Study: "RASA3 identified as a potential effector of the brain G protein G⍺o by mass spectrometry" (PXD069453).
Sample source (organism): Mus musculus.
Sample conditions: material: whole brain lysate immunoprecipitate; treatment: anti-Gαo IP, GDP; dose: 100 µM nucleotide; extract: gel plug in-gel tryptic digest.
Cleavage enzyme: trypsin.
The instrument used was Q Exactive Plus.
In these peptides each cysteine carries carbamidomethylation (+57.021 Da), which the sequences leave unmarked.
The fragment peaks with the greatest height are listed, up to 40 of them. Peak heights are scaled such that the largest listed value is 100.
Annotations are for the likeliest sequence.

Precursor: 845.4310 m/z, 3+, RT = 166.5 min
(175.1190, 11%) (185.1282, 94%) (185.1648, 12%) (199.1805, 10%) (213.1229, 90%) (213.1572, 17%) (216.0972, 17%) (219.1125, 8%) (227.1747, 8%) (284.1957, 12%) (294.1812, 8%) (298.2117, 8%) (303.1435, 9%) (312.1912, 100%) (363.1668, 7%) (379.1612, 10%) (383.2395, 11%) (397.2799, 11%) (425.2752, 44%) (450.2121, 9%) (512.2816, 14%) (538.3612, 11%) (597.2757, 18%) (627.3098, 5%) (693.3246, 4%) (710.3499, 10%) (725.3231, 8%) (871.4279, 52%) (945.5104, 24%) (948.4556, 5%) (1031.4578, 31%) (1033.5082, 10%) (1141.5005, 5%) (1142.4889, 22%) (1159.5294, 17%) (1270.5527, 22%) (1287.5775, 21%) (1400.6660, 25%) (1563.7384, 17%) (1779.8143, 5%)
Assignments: 383.2395 is y3 +HVK | 512.2816 is y4 +E | 627.3098 is y5 +D | 871.4279 is y7 +PF | 1031.4578 is y8 +C | 1159.5294 is y9 +Q | 1287.5775 is y10 +Q | 1400.6660 is y11 +L | 1563.7384 is y12 +Y | 213.1229 is b2 +[+42.0106]-GL | 312.1912 is b3 +V | 425.2752 is b4 +L | 538.3612 is b5 +I | 1141.5005 is y9-H2O | 1142.4889 is y9-NH3 | 1270.5527 is y10-NH3 | 294.1812 is b3-H2O | 185.1282 is a2 | 284.1957 is a3 | 397.2799 is a4 | 185.1648 is int(LV-CO) | 199.1805 is int(LI-CO) | 213.1572 is int(LV) | 216.0972 is int(SQ) | 219.1125 is int(AF) | 227.1747 is int(LI) | 298.2117 is int(LIA) | 363.1668 is int(FSQ) | 379.1612 is int(SQY) | 725.3231 is int(PFDEHV)
Best match: [+42.0106]-GLVLIAFSQYLQQCPFDEHVK
Confidence: highly likely
Mods: acetylation on the N-terminus; Calculated monoisotopic mass: 2533.2675 Da; Mass error: +1.4 ppm; Matched intensity: 87%; Bond coverage: 13 of 20; Protein's organism: Bos taurus; Observed mass: 2533.271 Da; Stretches of unproven order: G1-L2, A6-Q9, P15-F16, H19-K21